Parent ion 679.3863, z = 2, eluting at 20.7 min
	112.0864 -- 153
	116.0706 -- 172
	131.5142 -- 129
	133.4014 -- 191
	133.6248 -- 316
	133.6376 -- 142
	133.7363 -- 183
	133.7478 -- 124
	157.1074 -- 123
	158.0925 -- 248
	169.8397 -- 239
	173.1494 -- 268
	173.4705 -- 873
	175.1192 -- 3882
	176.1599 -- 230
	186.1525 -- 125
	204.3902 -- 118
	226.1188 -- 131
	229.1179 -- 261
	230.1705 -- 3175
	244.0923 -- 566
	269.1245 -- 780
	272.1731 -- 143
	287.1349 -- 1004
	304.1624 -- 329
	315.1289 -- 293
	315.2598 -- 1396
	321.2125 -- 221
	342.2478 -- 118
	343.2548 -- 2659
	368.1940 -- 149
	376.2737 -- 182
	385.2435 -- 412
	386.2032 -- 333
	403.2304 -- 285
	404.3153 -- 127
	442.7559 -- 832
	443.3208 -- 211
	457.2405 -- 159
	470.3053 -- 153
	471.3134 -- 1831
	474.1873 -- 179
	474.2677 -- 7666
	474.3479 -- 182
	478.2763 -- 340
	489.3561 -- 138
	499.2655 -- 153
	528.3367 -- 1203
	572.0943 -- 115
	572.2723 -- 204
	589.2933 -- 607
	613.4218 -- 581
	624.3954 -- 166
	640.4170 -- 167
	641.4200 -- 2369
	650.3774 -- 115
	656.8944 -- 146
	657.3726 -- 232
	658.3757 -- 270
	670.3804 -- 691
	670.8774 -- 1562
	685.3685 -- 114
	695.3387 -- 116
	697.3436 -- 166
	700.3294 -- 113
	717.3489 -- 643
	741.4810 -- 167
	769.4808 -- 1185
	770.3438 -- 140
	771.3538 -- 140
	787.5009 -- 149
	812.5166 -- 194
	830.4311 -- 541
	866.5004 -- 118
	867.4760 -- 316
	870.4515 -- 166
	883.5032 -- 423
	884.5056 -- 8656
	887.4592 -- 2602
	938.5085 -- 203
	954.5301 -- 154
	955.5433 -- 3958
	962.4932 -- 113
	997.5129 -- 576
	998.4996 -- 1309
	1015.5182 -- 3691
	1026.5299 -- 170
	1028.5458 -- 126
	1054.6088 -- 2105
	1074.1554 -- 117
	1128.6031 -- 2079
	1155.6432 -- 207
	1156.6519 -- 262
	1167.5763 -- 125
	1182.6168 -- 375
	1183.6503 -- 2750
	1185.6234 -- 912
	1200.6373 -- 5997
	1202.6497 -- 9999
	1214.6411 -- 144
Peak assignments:
* 884.51 = b6
* 474.27 = y4
* 955.54 = b7
* 175.12 = y1
* 1015.52 = y9
* 230.17 = tag ion
* 1183.65 = b9
* 343.25 = b1
* 887.46 = y8
* 641.42 = b4
* 1054.61 = b8
* 471.31 = b2
* 670.88 = p-NH3²⁺
* 315.26 = a1
* 998.50 = y9-NH3
* 528.34 = b3
* 769.48 = b5
* 287.13 = y2-NH3
* 670.38 = p-H2O²⁺
* 717.35 = y6
* 589.29 = y5
* 613.42 = a4
* 997.51 = y9-H2O
* 244.09 = int. QD
* 830.43 = y7
* 386.20 = y3-NH3
* 304.16 = y2
* 867.48 = b6-NH3
* 315.13 = int. QDA
* 403.23 = y3
* 229.12 = int. VE
* 158.09 = y1-NH3
* 443.32 = a2
* 572.27 = y5-NH3
* 938.51 = b7-NH3
* 741.48 = a5
* 624.40 = b4-NH3
* 457.24 = y4-NH3
* 112.09 = Imm-R-NH3
* 157.11 = y1-H2O
* 866.50 = b6-H2O
* 700.33 = y6-NH3
Best match: [TMT6plex]-LQGLQDAVER (confidence 99%)
Theoretical neutral mass: 1356.7564 Da | Explained intensity: 66% | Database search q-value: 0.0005 | From protein: SAM domain-containing protein (CHLRE_16g687966v5, A0A2K3CW66) | Residues: 352-361 | Organism: Chlamydomonas reinhardtii | Residues whose order the peaks leave open: none

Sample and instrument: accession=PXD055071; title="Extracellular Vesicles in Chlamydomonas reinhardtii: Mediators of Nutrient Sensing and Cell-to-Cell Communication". The specimen is from Chlamydomonas reinhardtii. The study examines extracellular vesicles released by the green microalga Chlamydomonas reinhardtii at different growth stages and under nitrogen depletion. EV proteomes were compared across logarithmic growth, nitrogen depletion and plateau (stationary) stage cultures, each in triplicate. Recorded for this sample: material: extracellular vesicles from culture medium. The protease used was trypsin. MS2 spectra: HCD, acquired on Orbitrap Fusion.